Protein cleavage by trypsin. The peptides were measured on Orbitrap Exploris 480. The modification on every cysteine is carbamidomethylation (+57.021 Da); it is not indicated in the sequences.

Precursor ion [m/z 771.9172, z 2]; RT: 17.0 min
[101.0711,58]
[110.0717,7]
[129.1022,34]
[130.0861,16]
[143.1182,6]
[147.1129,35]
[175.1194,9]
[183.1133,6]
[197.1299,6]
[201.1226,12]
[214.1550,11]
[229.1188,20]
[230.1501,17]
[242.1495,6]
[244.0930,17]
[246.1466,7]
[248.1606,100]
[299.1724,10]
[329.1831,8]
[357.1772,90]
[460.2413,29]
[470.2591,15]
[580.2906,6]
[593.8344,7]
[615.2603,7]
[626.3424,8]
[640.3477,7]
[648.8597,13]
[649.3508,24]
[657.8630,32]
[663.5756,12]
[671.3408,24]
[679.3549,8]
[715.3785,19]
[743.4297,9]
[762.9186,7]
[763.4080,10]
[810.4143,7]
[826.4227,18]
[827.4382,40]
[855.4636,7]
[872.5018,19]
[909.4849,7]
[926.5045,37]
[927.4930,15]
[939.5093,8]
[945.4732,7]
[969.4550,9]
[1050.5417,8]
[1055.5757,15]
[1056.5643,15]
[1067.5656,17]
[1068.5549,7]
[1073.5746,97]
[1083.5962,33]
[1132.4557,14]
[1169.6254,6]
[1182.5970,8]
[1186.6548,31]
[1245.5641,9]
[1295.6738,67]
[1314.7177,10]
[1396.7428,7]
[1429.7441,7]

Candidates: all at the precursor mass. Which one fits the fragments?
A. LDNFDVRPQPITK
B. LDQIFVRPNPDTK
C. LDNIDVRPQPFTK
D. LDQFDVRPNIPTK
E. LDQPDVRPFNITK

Answer: B

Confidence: almost certain
What each peak is: {"y1": 147.1129, "y2": 248.1606, "y4": 460.2413, "y6": 671.3408, "y7": 827.4382, "y8": 926.5045, "y9": 1073.5746, "y10": 1186.6548, "y10(2+)": 593.8344, "y11": 1314.7177, "y11(2+)": 657.8630, "y12": 1429.7441, "y12(2+)": 715.3785, "b2": 229.1188, "b3": 357.1772, "b4": 470.2591, "b7": 872.5018, "b9": 1083.5962, "b11": 1295.6738, "y1-18": 129.1022, "y1-17": 130.0861, "y2-18": 230.1501, "y7-17": 810.4143, "y8-17": 909.4849, "y10-17": 1169.6254, "y11-18(2+)": 648.8597, "y11-17(2+)": 649.3508, "a2": 201.1226, "a3": 329.1831, "precursor-18(2+)": 762.9186, "precursor-17(2+)": 763.4080, "int(QI-28)": 214.1550, "int(QI)": 242.1495, "int(DQ)": 244.0930, "immonium Q": 101.0711}